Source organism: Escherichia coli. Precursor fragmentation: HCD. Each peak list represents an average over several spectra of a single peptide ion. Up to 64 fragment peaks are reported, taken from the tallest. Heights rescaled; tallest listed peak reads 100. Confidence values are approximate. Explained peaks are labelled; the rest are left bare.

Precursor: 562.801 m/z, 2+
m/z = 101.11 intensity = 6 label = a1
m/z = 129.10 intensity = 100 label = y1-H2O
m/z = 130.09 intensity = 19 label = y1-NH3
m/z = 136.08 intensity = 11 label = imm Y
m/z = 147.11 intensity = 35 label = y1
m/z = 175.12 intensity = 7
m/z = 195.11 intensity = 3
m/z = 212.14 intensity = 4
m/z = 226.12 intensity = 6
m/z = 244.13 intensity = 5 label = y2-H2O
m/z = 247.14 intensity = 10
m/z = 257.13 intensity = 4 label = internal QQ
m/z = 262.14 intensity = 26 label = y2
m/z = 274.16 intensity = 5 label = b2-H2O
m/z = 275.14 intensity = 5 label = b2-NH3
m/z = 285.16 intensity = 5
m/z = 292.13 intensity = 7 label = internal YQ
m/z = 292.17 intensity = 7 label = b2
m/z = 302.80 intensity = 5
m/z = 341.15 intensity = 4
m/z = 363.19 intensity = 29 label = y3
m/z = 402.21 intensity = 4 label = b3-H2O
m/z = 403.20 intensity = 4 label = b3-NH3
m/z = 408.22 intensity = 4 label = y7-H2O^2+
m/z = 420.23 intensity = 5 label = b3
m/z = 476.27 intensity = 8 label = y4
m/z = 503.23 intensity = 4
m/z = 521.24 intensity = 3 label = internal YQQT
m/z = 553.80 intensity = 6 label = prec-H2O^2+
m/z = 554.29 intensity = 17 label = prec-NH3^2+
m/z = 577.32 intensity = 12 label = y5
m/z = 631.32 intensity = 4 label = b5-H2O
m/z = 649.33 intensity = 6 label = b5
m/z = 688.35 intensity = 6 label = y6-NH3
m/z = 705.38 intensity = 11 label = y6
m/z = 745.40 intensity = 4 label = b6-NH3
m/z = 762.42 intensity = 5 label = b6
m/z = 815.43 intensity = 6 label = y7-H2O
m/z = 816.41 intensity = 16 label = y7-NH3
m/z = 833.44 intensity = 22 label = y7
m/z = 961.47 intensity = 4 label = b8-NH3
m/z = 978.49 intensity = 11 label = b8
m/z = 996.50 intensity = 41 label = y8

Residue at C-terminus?
Lysine, i.e. K.

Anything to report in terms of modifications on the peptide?
None.

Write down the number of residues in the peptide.
Its length is 9 residues.

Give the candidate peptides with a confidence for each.
KYQQTITDK
Confidence: high, 99%